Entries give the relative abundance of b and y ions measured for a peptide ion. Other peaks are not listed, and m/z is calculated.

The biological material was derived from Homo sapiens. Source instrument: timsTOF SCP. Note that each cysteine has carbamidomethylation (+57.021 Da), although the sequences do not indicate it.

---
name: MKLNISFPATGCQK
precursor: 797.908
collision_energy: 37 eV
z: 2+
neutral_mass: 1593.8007
peak_mz: [260.143, 373.227, 435.202, 487.270, 492.223, 593.271, 600.354, 664.308, 687.386, 761.361, 834.454, 908.429, 995.461, 1002.544, 1108.546, 1222.589]
RelativeIntensity: [52, 90, 35, 41, 40, 54, 33, 15, 22, 100, 23, 43, 40, 13, 42, 38]
assignment: ["b2", "b3", "y3", "b4", "y4", "y5", "b5", "y6", "b6", "y7", "b7", "y8", "y9", "b9", "y10", "y11"]

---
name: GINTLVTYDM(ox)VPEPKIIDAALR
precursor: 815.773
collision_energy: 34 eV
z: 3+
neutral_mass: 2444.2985
peak_mz: [285.156, 359.240, 386.203, 430.277, 498.814, 499.287, 545.304, 563.335, 598.356, 658.388, 661.396, 699.404, 734.913, 771.472, 792.427, 873.958, 924.482, 974.016, 996.620, 1030.558, 1081.082, 1138.104, 1222.715]
RelativeIntensity: [11, 40, 96, 57, 100, 73, 53, 74, 74, 23, 70, 86, 42, 10, 74, 63, 92, 60, 61, 89, 24, 67, 13]
assignment: ["b3", "y3", "b4", "y4", "y9^2+", "b5", "y5", "y10^2+", "b6", "y6", "y12^2+", "b7", "y13^2+", "y7", "y14^2+", "y15^2+", "y16^2+", "y17^2+", "y9", "y18^2+", "y19^2+", "y20^2+", "y11"]

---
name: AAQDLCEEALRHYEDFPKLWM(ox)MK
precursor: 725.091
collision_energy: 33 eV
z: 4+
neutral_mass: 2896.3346
peak_mz: [271.140, 386.167, 425.189, 548.788, 724.352, 949.500, 955.476]
RelativeIntensity: [100, 56, 62, 11, 9, 26, 26]
assignment: ["b3", "b4", "y3", "y8^2+", "y5", "y7", "y14^2+"]

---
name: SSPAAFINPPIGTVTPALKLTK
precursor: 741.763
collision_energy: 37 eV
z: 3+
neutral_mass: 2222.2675
peak_mz: [248.160, 272.124, 343.161, 361.245, 385.760, 414.198, 436.284, 489.340, 536.342, 561.267, 564.853, 602.424, 669.921, 673.461, 674.351, 718.448, 770.513, 775.469, 788.394, 832.011, 871.561, 905.545, 941.064, 970.630, 976.583, 982.499, 1128.699, 1338.836]
RelativeIntensity: [25, 36, 45, 37, 27, 30, 23, 47, 34, 22, 29, 19, 22, 18, 24, 100, 58, 28, 30, 16, 36, 23, 19, 32, 7, 26, 22, 7]
assignment: ["y2", "b3", "b4", "y3", "y7^2+", "b5", "y8^2+", "y4", "y10^2+", "b6", "y11^2+", "y5", "y13^2+", "y6", "b7", "y14^2+", "y7", "y15^2+", "b8", "y16^2+", "y8", "y17^2+", "y18^2+", "y9", "y19^2+", "b10", "y11", "y13"]

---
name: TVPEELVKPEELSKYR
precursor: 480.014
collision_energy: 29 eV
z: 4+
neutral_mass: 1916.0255
peak_mz: [427.219, 466.277, 511.269, 553.309, 575.317, 666.393, 795.436, 810.436, 924.479, 1021.531, 1248.695]
RelativeIntensity: [34, 100, 53, 74, 95, 55, 86, 58, 13, 12, 50]
assignment: ["b4", "y3", "y8^2+", "y4", "y9^2+", "y5", "y6", "y13^2+", "y7", "y8", "y10"]

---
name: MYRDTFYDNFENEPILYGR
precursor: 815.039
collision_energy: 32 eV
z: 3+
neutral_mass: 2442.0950
peak_mz: [359.716, 395.204, 508.288, 566.239, 621.372, 667.287, 677.282, 718.425, 741.803, 798.825, 814.355, 815.381, 847.467, 961.510, 1206.488]
RelativeIntensity: [83, 100, 59, 8, 27, 20, 49, 34, 44, 45, 43, 80, 9, 19, 20]
assignment: ["y6^2+", "y3", "y4", "b4", "y5", "b5", "b10^2+", "y6", "b11^2+", "b12^2+", "b6", "y13^2+", "y7", "y8", "b9"]

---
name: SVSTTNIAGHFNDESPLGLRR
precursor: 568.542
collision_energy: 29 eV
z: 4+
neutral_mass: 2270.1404
peak_mz: [274.140, 331.220, 399.751, 464.272, 501.326, 521.786, 578.807, 614.410, 652.341, 703.362, 711.462, 720.871, 749.381, 784.900, 798.494, 841.442, 898.464, 914.429, 927.537, 948.987, 968.480, 1303.675]
RelativeIntensity: [41, 23, 49, 78, 30, 44, 30, 35, 57, 27, 39, 38, 74, 100, 34, 26, 21, 46, 11, 45, 5, 18]
assignment: ["b3", "y2", "y7^2+", "y8^2+", "y4", "y9^2+", "y10^2+", "y5", "y11^2+", "b7", "y6", "y12^2+", "y13^2+", "y14^2+", "y7", "y15^2+", "y16^2+", "b18^2+", "y8", "y17^2+", "b10", "y11"]